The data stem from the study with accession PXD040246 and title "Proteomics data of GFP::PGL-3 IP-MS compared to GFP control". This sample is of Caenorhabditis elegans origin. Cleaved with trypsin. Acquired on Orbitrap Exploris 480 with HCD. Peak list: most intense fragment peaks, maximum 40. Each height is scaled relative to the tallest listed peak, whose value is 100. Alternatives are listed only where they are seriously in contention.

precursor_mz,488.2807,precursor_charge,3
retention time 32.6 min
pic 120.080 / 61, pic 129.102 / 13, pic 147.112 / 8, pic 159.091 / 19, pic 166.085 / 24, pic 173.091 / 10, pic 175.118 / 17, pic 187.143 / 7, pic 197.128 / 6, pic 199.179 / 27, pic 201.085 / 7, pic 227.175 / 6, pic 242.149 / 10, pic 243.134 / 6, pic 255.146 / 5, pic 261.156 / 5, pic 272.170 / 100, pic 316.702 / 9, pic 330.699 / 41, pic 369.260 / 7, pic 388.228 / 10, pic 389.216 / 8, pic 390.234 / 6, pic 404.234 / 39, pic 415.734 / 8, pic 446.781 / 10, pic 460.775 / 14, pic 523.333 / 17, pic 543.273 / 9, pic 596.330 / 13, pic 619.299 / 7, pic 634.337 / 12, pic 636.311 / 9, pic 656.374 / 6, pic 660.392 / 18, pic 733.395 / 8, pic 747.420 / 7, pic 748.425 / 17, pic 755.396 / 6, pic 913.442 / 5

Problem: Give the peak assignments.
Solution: y(1) +R = 175.118 | y(2) +P = 272.170 | y(6) = 656.374 | b(3) +RIV = 369.260 | b(5) +PG = 523.333 | b(6) +H = 660.392 | b(6)²⁺ = 330.699 | b(7)²⁺ +F = 404.234 | b(8)²⁺ +L = 460.775 | b(11)²⁺ +VGD = 596.330 | y(2)-NH3 = 255.146 | internal VP = 197.128 | imm F = 120.080

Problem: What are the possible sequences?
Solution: RIVPGHFLVGDPR [99%]

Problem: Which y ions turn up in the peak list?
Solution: y1, y2 and y6.

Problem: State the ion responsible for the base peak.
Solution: Ion: y(2). m/z: 272.170. Corresponds to the last 2 residues (PR), charge 1+.

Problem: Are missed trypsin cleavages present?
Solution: Yes, 1: after R1.